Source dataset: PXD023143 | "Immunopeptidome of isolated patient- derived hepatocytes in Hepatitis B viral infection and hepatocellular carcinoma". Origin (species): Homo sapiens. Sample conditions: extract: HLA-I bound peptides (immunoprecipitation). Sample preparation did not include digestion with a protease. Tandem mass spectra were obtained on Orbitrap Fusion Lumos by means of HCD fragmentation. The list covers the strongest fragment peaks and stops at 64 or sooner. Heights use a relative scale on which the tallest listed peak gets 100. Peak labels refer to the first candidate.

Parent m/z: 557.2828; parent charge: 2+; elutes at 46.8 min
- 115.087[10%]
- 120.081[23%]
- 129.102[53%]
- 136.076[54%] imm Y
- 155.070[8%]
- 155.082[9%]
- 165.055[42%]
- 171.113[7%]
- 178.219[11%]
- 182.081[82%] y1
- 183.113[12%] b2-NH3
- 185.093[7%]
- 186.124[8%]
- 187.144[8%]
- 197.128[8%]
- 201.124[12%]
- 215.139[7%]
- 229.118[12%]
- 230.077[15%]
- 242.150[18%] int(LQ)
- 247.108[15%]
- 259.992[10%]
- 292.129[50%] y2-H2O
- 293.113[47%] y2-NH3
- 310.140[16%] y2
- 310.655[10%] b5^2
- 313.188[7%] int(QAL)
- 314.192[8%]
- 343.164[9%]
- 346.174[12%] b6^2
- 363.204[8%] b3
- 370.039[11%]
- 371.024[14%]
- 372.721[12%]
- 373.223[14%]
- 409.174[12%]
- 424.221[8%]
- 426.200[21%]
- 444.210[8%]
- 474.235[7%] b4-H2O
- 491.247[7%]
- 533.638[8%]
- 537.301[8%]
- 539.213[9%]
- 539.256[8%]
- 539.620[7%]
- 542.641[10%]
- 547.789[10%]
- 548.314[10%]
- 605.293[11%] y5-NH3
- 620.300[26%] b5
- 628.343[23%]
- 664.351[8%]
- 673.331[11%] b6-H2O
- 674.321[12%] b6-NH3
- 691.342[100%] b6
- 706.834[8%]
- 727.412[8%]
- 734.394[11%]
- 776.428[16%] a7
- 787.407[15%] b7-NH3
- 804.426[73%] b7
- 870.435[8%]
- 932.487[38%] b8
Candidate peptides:
1. KAYEQALQY - firm
Modifications: none; Theoretical neutral mass: 1112.5502 Da; Precursor mass error: +0.7 ppm; Intensity explained: 54%; Bonds covered: 5 of 8; Source protein: Hepatocyte nuclear factor 3-alpha (FOXA1, P55317); Residues: 418-426; Observed mass: 1112.551 Da; Stretches of unproven order: K1-Y3, E4-Q5